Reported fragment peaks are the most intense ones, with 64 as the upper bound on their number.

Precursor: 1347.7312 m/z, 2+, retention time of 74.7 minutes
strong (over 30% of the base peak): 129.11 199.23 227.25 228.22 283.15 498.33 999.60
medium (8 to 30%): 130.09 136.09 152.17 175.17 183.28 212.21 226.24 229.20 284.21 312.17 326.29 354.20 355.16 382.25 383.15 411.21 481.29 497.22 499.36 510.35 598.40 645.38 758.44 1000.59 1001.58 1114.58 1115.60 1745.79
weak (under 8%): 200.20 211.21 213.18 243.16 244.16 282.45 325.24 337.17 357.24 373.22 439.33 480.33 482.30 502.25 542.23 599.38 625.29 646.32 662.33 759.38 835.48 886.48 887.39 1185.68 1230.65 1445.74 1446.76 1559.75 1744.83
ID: LIVKPNAVNGELSEDDIQ(+0.98)LFPLLR
Match probability: 0.30
Next best: LIVKPNAVN(+0.98)GELSEDDIQLFPLLR, 0.20
Positional isomers that this scan does not fully resolve.
Observed mass: 2693.448 Da
Annotated peaks (top candidate): 175.17 [y1]; 199.23 [a2]; 227.25 [b2]; 326.29 [b3]; 480.33 [y4-H2O]; 481.29 [y4-NH3]; 498.33 [y4]; 499.36 [y4 iso1]; 645.38 [y5]; 646.32 [y5 iso1]; 758.44 [y6]; 759.38 [y6 iso1]; 835.48 [b8]; 1000.59 [y8]; 1001.58 [y8 iso1]; 1115.60 [y9]; 1230.65 [y10]; 1559.75 [y13]

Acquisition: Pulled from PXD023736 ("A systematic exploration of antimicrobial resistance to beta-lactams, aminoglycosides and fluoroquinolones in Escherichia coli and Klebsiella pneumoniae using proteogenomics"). Sampled organism(s): Escherichia coli. Sample details: material: cell pellet; medium: Mueller-Hinton II broth; time: overnight culture. Proteolytic enzyme: trypsin. Fragmentation was carried out by HCD, with Orbitrap Fusion Lumos as the instrument. Fragment m/z values are accurate only to about 0.5.